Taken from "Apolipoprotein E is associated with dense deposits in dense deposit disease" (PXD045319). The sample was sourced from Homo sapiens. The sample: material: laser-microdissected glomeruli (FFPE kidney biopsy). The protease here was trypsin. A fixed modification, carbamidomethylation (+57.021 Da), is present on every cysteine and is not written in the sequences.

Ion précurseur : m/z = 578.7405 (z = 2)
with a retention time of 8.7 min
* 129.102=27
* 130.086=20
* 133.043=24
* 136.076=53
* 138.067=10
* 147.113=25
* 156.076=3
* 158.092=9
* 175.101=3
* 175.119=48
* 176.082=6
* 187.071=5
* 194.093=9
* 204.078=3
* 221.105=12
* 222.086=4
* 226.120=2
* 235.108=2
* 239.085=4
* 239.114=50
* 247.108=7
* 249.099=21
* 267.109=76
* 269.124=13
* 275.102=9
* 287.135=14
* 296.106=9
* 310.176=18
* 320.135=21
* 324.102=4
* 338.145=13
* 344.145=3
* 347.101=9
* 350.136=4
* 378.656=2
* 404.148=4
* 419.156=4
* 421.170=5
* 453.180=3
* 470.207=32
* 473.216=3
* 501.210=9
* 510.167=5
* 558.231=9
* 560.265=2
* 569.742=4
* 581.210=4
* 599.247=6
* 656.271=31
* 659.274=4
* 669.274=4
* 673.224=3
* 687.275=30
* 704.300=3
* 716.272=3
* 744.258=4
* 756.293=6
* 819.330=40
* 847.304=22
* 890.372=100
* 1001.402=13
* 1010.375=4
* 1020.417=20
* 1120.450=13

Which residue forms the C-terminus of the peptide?
Residue: lysine (K).

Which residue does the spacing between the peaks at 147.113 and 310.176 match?
A gap of 163.063 fits tyrosine (Y), residue mass 163.063.

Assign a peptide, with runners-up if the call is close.
- HEAYGECYK (0.99)

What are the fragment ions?
* 129.102 = y1-H2O
* 130.086 = y1-NH3
* 133.043 = immonium C(cam)
* 136.076 = immonium Y
* 147.113 = y1
* 187.071 = internal GE
* 235.108 = internal AY
* 239.114 = a2
* 249.099 = b2-H2O
* 267.109 = b2
* 296.106 = internal CY-CO
* 310.176 = y2
* 320.135 = b3-H2O
* 324.102 = internal CY
* 338.145 = b3
* 347.101 = internal GEC
* 350.136 = internal YGE
* 421.170 = internal EAYG
* 453.180 = y3-NH3
* 470.207 = y3
* 473.216 = a4
* 501.210 = b4
* 510.167 = internal YGEC
* 558.231 = b5
* 599.247 = y4
* 656.271 = y5
* 659.274 = a6
* 687.275 = b6
* 819.330 = y6
* 847.304 = b7
* 890.372 = y7
* 1001.402 = y8-H2O
* 1010.375 = b8

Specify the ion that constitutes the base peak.
m/z 890.372 is due to y7, that is, the last 7 residues (AYGECYK), charge 1+.

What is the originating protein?
Collagen alpha-2(VI) chain (COL6A2, P12110), residues 240 to 248.

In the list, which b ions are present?
b2, b3, b4, b5, b6, b7 and b8.